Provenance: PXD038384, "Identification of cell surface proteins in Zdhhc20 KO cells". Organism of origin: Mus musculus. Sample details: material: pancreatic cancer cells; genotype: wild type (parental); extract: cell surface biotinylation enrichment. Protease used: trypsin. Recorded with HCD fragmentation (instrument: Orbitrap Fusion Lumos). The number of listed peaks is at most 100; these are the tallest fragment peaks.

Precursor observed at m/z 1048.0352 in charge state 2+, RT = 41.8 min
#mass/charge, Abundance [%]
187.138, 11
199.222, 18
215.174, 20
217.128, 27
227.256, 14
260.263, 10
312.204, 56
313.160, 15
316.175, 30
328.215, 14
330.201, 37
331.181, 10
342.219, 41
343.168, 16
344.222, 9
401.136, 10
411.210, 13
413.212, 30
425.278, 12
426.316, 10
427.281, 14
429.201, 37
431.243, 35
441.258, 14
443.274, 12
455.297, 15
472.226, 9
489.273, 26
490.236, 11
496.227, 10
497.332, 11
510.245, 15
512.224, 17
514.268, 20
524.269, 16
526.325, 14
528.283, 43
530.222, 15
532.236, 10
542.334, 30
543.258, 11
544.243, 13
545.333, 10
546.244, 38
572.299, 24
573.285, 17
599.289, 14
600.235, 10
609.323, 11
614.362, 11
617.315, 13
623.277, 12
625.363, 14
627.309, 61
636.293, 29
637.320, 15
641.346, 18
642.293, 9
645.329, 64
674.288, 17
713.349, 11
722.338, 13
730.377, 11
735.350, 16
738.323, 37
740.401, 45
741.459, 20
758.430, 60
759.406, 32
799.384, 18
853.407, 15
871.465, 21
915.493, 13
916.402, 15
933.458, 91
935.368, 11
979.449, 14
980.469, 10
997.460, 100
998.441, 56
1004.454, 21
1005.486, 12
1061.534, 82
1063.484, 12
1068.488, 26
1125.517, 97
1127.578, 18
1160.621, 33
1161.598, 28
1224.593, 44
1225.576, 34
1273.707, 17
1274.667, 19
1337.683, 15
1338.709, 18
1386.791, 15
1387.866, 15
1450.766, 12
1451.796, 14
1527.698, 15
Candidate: DTITDVLLVGAPTYM[+15.9949]NDLK, probability 0.99
Modifications: oxidation on M15 | Molecular formula: C92H151N21O32S | Calculated monoisotopic mass: 2094.0555 Da | Mass error: +0.2 ppm | Share of listed intensity explained: 39% | Cleavages seen: 10 of 18 | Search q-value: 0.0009 | Taxon: Mus musculus | Measured neutral mass: 2094.056 Da
Interpreted peaks:
- y4, 489.273
- y5, 636.293
- y6, 799.384
- y8, 997.460
- y9, 1068.488
- y10, 1125.517
- y11, 1224.593
- y12, 1337.683
- y13, 1450.766
- b5, 546.244
- b6, 645.329
- b8, 871.465
- y4-NH3, 472.226
- y5-CH4SO, 572.299
- y8-CH4SO, 933.458
- y8-H2O, 979.449
- y8-NH3, 980.469
- y10-CH4SO, 1061.534
- b4-H2O, 413.212
- b6-H2O, 627.309
- b7-H2O, 740.401
- a6, 617.315
- y11 iso1, 1225.576